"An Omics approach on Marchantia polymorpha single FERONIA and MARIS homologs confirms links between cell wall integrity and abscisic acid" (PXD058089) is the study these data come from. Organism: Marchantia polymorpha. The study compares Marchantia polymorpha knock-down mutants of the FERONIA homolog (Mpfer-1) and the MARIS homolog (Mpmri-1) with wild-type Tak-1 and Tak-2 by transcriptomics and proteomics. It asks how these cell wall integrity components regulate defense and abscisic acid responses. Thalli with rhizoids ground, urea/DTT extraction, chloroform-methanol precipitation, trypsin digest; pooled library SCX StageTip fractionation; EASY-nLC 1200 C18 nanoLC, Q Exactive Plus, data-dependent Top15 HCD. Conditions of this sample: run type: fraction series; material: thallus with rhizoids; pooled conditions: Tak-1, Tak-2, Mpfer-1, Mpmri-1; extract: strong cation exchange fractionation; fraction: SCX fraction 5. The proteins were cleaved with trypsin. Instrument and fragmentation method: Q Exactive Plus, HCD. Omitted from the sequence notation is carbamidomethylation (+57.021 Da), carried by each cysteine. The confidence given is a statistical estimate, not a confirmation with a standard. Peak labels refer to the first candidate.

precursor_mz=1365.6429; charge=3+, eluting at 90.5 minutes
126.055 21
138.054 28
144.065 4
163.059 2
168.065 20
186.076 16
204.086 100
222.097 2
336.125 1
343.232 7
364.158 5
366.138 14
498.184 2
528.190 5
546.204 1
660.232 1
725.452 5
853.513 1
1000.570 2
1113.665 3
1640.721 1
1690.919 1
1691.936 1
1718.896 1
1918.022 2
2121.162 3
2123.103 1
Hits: unknown